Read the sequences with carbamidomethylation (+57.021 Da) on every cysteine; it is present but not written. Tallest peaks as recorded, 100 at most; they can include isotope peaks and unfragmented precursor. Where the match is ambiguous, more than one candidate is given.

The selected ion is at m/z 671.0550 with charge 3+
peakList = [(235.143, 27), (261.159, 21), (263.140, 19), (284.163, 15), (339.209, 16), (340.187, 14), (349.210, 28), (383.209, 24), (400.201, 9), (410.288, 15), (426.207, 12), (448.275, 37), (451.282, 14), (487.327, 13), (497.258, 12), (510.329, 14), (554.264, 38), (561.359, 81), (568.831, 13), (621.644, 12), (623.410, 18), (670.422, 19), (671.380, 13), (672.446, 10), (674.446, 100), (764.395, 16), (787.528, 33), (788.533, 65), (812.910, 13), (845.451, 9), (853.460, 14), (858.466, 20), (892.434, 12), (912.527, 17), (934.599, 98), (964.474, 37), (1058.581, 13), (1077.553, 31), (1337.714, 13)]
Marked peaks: {"349.210": "y3", "448.275": "y4", "561.359": "y5", "674.446": "y6", "787.528": "y7", "934.599": "y8", "263.140": "b2", "426.207": "b3", "554.264": "b4", "764.395": "b6", "964.474": "b8", "1077.553": "b9", "1337.714": "b11", "235.143": "a2", "261.159": "int LF", "340.187": "int PIE", "487.327": "int LFLL", "671.380": "int PIEALF"}
ID: YVYQPIEALFLLLVTTK (prob. 0.99)
Chemical formula: C99H155N19O25
Monoisotopic mass: 2010.1442 Da
Mass error: -0.5 ppm
Bond coverage: 11 of 16
Neutral mass: 2010.143 Da
Residues whose order the peaks leave open: Y1-V2, P5-I6, E7-A8, T15-K17

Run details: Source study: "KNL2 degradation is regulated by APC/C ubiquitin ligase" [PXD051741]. The sample was obtained from Arabidopsis thaliana. Recorded for this sample: extract: IgG bead affinity purification, in-gel tryptic digest. Cleavage enzyme: trypsin. Acquisition was done on maXis.